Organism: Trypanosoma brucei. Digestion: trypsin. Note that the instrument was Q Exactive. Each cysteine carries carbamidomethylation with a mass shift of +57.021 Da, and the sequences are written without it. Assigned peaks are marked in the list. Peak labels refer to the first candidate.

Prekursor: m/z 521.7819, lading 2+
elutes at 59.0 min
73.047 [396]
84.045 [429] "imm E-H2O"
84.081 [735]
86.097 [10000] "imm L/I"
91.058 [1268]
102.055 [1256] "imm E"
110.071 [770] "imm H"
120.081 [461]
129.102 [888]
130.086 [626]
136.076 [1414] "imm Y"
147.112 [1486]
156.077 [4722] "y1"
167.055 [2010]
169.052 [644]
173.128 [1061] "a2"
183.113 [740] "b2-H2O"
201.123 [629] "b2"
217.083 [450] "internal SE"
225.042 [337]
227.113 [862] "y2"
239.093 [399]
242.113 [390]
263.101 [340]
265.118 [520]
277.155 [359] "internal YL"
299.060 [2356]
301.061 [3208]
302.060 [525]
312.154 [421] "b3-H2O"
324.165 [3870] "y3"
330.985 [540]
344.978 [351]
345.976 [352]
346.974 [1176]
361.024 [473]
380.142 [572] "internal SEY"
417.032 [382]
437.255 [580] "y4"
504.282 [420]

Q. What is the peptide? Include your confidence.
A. LSEYLLPAH, probability 0.95

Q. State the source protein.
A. Kynurenine aminotransferase, putative (Tb10.389.1810, Q389E5), residues 421 to 429.

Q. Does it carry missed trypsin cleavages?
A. No site was missed.

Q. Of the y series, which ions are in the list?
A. y1, y2, y3 and y4.

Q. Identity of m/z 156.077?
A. The peak at m/z 156.077 is assigned to y1, which represents the last residue (H), charge 1+.